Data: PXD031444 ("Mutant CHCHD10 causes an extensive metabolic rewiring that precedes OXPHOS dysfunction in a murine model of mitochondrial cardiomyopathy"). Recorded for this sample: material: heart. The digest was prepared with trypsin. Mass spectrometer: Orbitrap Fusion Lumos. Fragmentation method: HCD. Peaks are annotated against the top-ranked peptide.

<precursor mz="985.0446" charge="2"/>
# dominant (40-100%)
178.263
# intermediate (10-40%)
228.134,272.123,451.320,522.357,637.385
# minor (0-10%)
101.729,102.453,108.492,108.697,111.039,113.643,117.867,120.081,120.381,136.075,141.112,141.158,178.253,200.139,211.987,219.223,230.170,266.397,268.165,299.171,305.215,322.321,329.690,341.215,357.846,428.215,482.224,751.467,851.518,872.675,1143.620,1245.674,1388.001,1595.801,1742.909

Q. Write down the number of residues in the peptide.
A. 15 residues in total.

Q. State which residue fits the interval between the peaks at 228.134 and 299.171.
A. That is a gap of 71.037, so it matches alanine (A) (residue mass 71.037).

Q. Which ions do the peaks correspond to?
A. y1 +K[+304.2071] at 451.320, y2 +A at 522.357, y3 +D at 637.385, y5 +TL at 851.518, y7 +YE at 1143.620, b2 +NL at 228.134, b3 +A at 299.171, b4 +E at 428.215, b5-NH3 at 482.224, a2 at 200.139, internal AEA at 272.123, Y immonium at 136.075, cleaved tag at 305.215

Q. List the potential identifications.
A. NLAEALLTYETLDAK[+304.2071], secure

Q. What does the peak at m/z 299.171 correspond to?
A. Peak m/z 299.171 -> b3: the first 3 residues (NLA), charge 1+.

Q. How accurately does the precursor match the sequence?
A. The theoretical value, m/z 985.0443, yields a relative error of +0.3 ppm.

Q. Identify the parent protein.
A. ATP-dependent zinc metalloprotease YME1L1 (Yme1l1, O88967), residues 687 to 701.

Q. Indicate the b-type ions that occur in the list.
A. b2, b3 and b4.